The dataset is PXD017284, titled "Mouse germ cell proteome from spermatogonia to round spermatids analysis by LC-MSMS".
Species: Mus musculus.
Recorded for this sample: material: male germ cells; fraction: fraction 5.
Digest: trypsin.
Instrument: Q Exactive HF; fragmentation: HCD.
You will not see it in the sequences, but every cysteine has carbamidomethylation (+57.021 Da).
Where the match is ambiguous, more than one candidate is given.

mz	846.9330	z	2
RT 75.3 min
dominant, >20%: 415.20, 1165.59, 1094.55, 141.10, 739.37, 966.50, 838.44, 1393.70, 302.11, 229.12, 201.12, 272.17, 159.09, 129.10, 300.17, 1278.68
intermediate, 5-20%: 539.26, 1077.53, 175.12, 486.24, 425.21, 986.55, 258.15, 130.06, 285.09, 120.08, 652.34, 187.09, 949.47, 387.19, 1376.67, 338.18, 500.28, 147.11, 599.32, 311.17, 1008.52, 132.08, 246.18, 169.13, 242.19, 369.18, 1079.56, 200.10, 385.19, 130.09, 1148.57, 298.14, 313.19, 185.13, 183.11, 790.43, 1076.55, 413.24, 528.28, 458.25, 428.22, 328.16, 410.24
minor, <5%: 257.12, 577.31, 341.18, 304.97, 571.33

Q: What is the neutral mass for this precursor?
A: Using (m/z − 1.00728) × 2, the mass is 1691.851 Da.

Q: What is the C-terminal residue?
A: Arginine, symbol R.

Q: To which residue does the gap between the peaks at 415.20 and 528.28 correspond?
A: Peak-to-peak difference 113.08; matches leucine or isoleucine (L/I), residue mass 113.08.

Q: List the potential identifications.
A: IWDLAQQVSLNSYR, very high, 99%

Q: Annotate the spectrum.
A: 159.09 [immonium W]; 175.12 [y1]; 183.11 [internal SL-H2O]; 185.13 [internal LA]; 200.10 [internal AQ]; 201.12 [internal SL]; 229.12 [internal DL]; 257.12 [internal QQ]; 272.17 [a2]; 300.17 [b2]; 302.11 [internal WD]; 313.19 [internal LAQ]; 328.16 [internal AQQ]; 338.18 [y2]; 415.20 [b3]; 425.21 [y3]; 486.24 [internal WDLA]; 500.28 [a4]; 528.28 [b4]; 539.26 [y4]; 571.33 [a5]; 599.32 [b5]; 652.34 [y5]; 739.37 [y6]; 838.44 [y7]; 949.47 [y8-NH3]; 966.50 [y8]; 1076.55 [y9-H2O]; 1077.53 [y9-NH3]; 1094.55 [y9]; 1148.57 [y10-NH3]; 1165.59 [y10]; 1278.68 [y11]; 1376.67 [y12-NH3]; 1393.70 [y12]

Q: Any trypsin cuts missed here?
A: Count: 0.

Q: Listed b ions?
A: b2, b3, b4 and b5.

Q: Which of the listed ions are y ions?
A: y1, y2, y3, y4, y5, y6, y7, y8, y9, y10, y11 and y12.

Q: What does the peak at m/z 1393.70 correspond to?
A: Assignment for m/z 1393.70: y12, i.e. the last 12 residues (DLAQQVSLNSYR), charge 1+.